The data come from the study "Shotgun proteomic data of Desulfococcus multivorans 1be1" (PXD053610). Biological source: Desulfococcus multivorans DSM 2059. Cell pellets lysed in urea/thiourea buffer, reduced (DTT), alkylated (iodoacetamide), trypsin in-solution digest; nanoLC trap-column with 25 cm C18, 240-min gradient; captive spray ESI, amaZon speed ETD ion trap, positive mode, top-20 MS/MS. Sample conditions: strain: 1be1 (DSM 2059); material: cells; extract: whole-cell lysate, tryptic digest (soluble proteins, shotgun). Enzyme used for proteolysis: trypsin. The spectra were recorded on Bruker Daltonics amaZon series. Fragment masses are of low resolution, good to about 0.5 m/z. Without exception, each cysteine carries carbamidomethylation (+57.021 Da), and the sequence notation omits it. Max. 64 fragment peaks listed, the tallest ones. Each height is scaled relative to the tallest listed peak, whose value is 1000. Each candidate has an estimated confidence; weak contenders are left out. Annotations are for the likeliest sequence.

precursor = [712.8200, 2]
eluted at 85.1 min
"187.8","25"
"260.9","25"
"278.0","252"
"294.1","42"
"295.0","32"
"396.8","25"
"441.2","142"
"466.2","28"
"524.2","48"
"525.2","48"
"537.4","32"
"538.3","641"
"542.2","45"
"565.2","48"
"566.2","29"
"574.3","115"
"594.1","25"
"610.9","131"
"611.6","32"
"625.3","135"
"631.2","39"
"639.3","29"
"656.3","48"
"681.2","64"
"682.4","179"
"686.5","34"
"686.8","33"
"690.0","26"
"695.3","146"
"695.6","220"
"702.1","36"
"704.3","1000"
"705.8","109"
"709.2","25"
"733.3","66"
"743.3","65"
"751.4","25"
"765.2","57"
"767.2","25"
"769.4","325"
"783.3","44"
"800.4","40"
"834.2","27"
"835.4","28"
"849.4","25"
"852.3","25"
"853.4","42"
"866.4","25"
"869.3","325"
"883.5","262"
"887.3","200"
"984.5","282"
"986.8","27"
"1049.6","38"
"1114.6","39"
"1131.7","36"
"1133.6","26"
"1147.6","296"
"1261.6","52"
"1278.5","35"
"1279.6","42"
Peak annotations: 278.0: b(2); 294.1: y(2); 441.2: b(3) or y(3); 524.2: b(4)-H2O; 525.2: b(4)-NH3; 538.3: y(4); 542.2: b(4); 574.3: y(10)++; 625.3: y(5); 639.3: b(5)-NH3; 656.3: b(5); 682.4: y(6); 704.3: precursor-H2O++; 743.3: b(6); 751.4: y(7)-H2O; 769.4: y(7); 783.3: b(7)-NH3; 800.4: b(7); 866.4: y(8)-NH3; 869.3: b(8)-H2O; 883.5: y(8); 887.3: b(8); 984.5: y(9); 1114.6: b(10)-NH3; 1147.6: y(10); 1278.5: b(11)
Call: YNYTNSGSPFFK
Est. probability: 0.99
Precursor mass error: -10.8 ppm | Explained intensity: 74% | Bond coverage: 9 of 11 | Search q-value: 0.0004 | Protein match: Polysaccharide lyase (dsmv_0716, S7TGT4) | Organism: Desulfococcus multivorans | Precursor neutral mass: 1423.625 Da | Residues the ladder does not order: Y1-N2, P9-F10